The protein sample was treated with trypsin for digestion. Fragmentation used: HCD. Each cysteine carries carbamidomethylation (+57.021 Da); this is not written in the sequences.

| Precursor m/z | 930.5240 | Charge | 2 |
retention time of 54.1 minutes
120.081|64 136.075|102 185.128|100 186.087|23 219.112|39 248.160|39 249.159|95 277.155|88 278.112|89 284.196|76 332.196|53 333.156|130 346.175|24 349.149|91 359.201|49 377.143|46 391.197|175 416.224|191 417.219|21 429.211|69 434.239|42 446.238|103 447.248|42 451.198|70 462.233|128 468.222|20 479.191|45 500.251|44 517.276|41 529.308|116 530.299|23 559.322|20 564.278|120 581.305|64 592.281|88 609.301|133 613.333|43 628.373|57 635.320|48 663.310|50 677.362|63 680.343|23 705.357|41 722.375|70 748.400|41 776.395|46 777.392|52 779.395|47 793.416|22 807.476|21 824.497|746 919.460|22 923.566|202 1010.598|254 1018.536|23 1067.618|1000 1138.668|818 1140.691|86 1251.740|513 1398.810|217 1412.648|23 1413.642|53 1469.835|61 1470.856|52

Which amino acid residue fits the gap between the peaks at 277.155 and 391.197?
The observed gap, 114.042, agrees with the residue mass of asparagine (N), 114.043.

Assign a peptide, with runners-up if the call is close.
1) LYNAFLAGSVPVVLGPSR	0.99

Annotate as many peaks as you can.
| m/z | ion |
|---|---|
| 1067.618 | y(11) |
| 824.497 | y(8) |
| 1251.740 | y(13) |
| 1010.598 | y(10) |
| 1398.810 | y(14) |
| 923.566 | y(9) |
| 416.224 | y(4) |
| 391.197 | b(3) |
| 609.301 | b(5) |
| 333.156 | internal-NAF |
| 462.233 | b(4) |
| 529.308 | y(5) |
| 446.238 | internal-NAFL |
| 136.075 | Imm-Y |
| 185.128 | internal-LA |
| 249.159 | a(2) |
| 349.149 | internal-YNA |
| 278.112 | internal-YN |
| 592.281 | b(5)-NH3 |
| 277.155 | b(2) |
| 581.305 | a(5) |
| 120.081 | Imm-F |
| 1469.835 | y(15) |
| 628.373 | y(6) |
| 332.196 | internal-AFL |
| 359.201 | y(3) |
| 776.395 | b(7)-NH3 |
| 434.239 | a(4) |
| 705.357 | b(6)-NH3 |
| 219.112 | internal-AF |
| 186.087 | internal-NA |
| 1018.536 | b(10)-H2O |
| 793.416 | b(7) |
| 919.460 | b(9)-H2O |
| 807.476 | y(8)-NH3 |

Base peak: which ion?
The annotation at m/z 1067.618 is y(11), which stands for the last 11 residues (GSVPVVLGPSR), charge 1+.

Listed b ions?
b2, b3, b4, b5 and b7.